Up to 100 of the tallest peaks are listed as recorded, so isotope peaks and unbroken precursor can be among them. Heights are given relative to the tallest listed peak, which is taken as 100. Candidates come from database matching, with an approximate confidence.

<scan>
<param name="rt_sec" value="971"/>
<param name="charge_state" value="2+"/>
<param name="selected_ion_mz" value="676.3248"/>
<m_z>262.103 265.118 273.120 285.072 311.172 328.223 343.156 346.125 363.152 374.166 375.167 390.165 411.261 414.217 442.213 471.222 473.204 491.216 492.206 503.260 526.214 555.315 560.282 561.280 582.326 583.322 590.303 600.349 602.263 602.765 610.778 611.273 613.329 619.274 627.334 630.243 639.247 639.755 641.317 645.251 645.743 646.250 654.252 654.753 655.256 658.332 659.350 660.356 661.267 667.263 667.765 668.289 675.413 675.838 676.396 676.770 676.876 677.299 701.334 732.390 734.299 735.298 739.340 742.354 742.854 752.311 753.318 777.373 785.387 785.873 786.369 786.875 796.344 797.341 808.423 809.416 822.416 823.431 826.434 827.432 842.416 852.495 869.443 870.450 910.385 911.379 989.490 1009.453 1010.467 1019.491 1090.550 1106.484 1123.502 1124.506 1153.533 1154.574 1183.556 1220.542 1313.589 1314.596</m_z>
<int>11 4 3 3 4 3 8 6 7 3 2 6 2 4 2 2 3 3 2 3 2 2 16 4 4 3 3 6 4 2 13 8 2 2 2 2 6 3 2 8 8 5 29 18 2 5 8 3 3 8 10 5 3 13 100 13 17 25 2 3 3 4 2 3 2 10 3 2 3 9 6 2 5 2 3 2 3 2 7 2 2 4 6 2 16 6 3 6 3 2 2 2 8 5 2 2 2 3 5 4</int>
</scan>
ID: LLTTGNPEYTQD
Confidence: 80%
Observed mass: 1350.635 Da
Fragment annotation:
y2	262.103
b3	328.223
y3-NH3	346.125
y3	363.152
b4-H2O	411.261
y4	526.214
b6-H2O	582.326
y6-H2O	734.299
y6	752.311
y6 isotope	753.318
b8-H2O	808.423
b8	826.434
b8 isotope	827.432
b9	989.490
b10	1090.550
y11-H2O	1220.542

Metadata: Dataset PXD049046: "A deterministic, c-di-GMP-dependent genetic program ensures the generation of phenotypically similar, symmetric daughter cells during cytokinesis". The material is from Myxococcus xanthus. The sample: material: cells; treatment: biotin 100 µM and cephalexin 35 µg/ml; time: 4 h; medium: 1% CTT liquid medium; extract: streptavidin enrichment of biotinylated proteins, on-bead tryptic digest. Digestion: trypsin. Fragmentation was carried out by HCD, with Orbitrap Exploris 480 as the instrument.